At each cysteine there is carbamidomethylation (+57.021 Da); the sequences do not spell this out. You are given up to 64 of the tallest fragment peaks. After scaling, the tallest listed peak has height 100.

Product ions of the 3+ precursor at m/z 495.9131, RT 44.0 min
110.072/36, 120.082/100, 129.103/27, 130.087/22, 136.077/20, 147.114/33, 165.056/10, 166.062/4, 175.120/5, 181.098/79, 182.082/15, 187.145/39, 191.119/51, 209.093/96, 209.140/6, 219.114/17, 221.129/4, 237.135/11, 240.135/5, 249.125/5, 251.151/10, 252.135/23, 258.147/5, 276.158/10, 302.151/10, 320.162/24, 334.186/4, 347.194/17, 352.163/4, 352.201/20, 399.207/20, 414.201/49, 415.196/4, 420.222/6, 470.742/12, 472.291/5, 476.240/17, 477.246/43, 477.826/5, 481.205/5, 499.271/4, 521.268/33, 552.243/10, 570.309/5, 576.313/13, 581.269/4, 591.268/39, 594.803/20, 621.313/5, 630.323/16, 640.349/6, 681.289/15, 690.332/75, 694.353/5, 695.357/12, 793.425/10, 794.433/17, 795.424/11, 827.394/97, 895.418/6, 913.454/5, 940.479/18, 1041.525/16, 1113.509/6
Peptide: Q[Deamidated]PAFTIHVDEAEK (confidence 98%)
Modified residues: deamidation on Q1
Elemental formula: C66H100N16O23
Backbone bonds with an ion: 11 of 12
Protein's organism: Homo sapiens
Observed mass: 1484.717 Da
Residues whose order the peaks leave open: Q1-P2
Explained peaks: 120.08 -> imm(F), 827.39 -> y7, 209.09 -> b2-H2O, 690.33 -> y6, 191.12 -> int AF-CO, 414.20 -> y7 2+, 591.27 -> y5, 110.07 -> imm(H), 521.27 -> y9 2+, 147.11 -> y1, 129.10 -> y1-H2O, 320.16 -> int AFT, 130.09 -> y1-NH3, 594.80 -> y10 2+, 352.20 -> int TIH, 940.48 -> y8, 347.19 -> y3, 476.24 -> y4, 219.11 -> int AF, 630.32 -> y11 2+, 1041.53 -> y9, 470.74 -> y8 2+, 237.14 -> int HV, 302.15 -> int AFT-H2O, 251.15 -> int IH, 276.16 -> y2, 209.14 -> int HV-CO, 258.15 -> y2-H2O, 621.31 -> y11-H2O 2+, 249.13 -> int FT, 481.21 -> int HVDE, 499.27 -> int FTIH, 221.13 -> int FT-CO, 352.16 -> int HVD

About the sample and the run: Species: Homo sapiens. Peptides were generated by digestion with trypsin. The method of fragmentation was HCD.